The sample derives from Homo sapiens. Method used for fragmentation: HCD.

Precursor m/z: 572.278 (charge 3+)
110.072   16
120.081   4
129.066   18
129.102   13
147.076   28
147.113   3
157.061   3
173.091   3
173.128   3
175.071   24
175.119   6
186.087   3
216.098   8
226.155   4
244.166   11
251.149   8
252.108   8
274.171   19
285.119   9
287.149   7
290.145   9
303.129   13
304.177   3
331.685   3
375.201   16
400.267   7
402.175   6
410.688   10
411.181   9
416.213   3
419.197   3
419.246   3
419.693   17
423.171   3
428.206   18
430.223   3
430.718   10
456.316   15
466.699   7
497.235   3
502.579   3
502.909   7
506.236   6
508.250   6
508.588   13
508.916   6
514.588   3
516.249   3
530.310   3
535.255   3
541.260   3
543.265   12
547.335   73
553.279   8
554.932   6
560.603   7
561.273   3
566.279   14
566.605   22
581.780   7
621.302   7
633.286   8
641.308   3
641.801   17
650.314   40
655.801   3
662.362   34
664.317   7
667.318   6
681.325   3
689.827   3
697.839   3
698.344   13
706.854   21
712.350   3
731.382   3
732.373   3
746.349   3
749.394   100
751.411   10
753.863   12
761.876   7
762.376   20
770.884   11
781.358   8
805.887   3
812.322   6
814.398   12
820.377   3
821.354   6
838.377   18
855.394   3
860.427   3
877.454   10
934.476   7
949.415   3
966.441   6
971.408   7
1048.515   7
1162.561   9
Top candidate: SSQIHNNGQSDFRPK 99%
Elemental formula: C71H111N25O25 | Calculated mass: 1713.8183 Da | Intensity explained: 75% | Species: Homo sapiens | Neutral mass: 1713.812 Da | Order not fixed by the main ion series: none
Fragment ions: y1 at 147.113, y2 at 244.166, y3 at 400.267, y4 at 547.335, y4++ at 274.171, y5 at 662.362, y5++ at 331.685, y6 at 749.394, y6++ at 375.201, y7 at 877.454, y8 at 934.476, y9 at 1048.515, y10 at 1162.561, y10++ at 581.780, y11++ at 650.314, y12++ at 706.854, y13++ at 770.884, y14++ at 814.398, b2 at 175.071, b3 at 303.129, b4 at 416.213, b5 at 553.279, b6 at 667.318, b7 at 781.358, b8 at 838.377, b8++ at 419.693, b9 at 966.441, y1-H2O at 129.102, y2-H2O at 226.155, y4-NH3 at 530.310, y6-H2O at 731.382, y6-NH3 at 732.373, y7-NH3 at 860.427, y7-H2O++ at 430.223, y7-NH3++ at 430.718, y9-NH3++ at 516.249, y11-H2O++ at 641.308, y11-NH3++ at 641.801, y12-NH3++ at 698.344, y13-H2O++ at 761.876, y13-NH3++ at 762.376, y14-NH3++ at 805.887, b2-H2O at 157.061, b3-H2O at 285.119, b8-H2O at 820.377, b8-NH3 at 821.354, b8-H2O++ at 410.688, b8-NH3++ at 411.181, b9-NH3 at 949.415, a2 at 147.076, p-H2O+++ at 566.279, p-NH3+++ at 566.605, internal GQ at 186.087, internal SQ at 216.098, internal IH at 251.149, internal HN at 252.108, internal FR at 304.177, internal HNNG at 423.171, internal SDFR at 506.236, imm. H at 110.072, imm. F at 120.081